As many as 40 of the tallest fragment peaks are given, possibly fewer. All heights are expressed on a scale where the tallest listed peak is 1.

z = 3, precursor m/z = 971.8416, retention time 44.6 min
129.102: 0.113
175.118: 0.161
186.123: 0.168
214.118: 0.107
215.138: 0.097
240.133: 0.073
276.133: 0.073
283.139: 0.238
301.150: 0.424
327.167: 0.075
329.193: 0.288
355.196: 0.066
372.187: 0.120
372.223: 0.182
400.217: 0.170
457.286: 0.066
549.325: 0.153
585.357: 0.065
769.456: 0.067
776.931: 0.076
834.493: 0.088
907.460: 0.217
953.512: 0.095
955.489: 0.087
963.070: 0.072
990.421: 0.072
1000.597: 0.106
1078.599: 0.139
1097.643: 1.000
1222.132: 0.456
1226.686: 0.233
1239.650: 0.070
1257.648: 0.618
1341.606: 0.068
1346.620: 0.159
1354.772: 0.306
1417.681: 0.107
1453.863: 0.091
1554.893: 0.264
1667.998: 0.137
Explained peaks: 175.12 y1, 329.19 y3, 457.29 y4, 1000.60 y9, 1097.64 y10, 549.33 y10(2+), 1226.69 y11, 1354.77 y12, 1453.86 y13, 1554.89 y14, 1668.00 y15, 834.49 y15(2+), 963.07 y18(2+), 1078.60 y20(2+), 1222.13 y23(2+), 1257.65 y24(2+), 301.15 b3, 400.22 b4, 283.14 b3-H2O, 1341.61 b14-H2O, 372.22 a4, 186.12 int NV-CO, 214.12 int NV, 215.14 int LT, 355.20 int KEP, 372.19 int SNVA
Candidate peptides:
1. VSNVAGDDAC(cam)SGILTVKEPPSFLVKPGR, 99%
PTMs: carbamidomethylation on C10
Chemical formula: C127H209N35O41S
Precursor mass error: -1.2 ppm
Backbone bonds with an ion: 15 of 27
Protein: Titin (TTN, Q8WZ42)

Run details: This one is from Homo sapiens. Experimental condition: clinical group: histologically normal; time: fetal; material: heart; extract: basic reversed-phase peptide fractionation; method: basic reversed-phase fractionation, LTQ Orbitrap Elite; fraction: 26. Digestion protease: trypsin. MS/MS fragmentation: HCD.